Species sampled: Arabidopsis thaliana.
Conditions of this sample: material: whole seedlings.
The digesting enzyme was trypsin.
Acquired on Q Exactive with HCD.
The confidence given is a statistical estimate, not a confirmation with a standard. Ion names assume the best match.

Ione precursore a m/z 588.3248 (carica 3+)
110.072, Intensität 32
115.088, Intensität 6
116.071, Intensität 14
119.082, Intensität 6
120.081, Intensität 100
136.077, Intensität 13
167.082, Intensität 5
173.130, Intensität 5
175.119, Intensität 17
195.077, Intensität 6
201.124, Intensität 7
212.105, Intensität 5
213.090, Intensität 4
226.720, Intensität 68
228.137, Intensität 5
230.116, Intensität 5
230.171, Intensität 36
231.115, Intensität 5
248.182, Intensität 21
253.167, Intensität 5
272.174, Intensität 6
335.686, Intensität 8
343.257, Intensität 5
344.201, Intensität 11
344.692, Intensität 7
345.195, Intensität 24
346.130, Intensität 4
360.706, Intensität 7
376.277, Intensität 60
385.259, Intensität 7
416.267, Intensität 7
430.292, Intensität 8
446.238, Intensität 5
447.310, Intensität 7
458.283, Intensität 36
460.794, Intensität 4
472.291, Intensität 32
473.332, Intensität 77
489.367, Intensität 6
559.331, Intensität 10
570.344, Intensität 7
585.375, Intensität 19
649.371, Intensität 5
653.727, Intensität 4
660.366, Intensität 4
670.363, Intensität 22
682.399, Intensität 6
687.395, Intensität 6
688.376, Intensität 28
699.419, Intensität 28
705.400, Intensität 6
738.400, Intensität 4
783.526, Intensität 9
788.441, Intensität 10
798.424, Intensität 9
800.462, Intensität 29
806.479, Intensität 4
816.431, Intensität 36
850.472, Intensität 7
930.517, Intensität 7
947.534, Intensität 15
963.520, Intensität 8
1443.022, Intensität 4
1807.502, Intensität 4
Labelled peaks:
* 116.071 = y1 +P
* 272.174 = y2 +R
* 385.259 = y3 +L
* 472.291 = y4 +S
* 585.375 = y5 +L
* 699.419 = y6 +N
* 800.462 = y7 +T
* 947.534 = y8 +F
* 345.195 = b1 +[+229.1629]-D
* 458.283 = b2 +L
* 688.376 = b4 +ET
* 816.431 = b5 +Q
* 228.137 = y4-NH3^2+
* 682.399 = y6-NH3
* 930.517 = y8-NH3
* 670.363 = b4-H2O
* 798.424 = b5-H2O
* 430.292 = a2
* 559.331 = a3
* 788.441 = a5
* 173.130 = int(LS-CO)
* 201.124 = int(LS)
* 212.105 = int(TQ-H2O)
* 230.116 = int(TQ)
* 120.081 = immonium F
* 230.171 = intact tag
Match: [+229.1629]-DLETQFTNLSLRP
Estimated confidence: strong
Mods: a TMT 6/10/11-plex tag on the N-terminus
Formula: C75[13C]4H128N19[15N]O25
Calculated monoisotopic mass: 1761.9464 Da
Error: +3.5 ppm
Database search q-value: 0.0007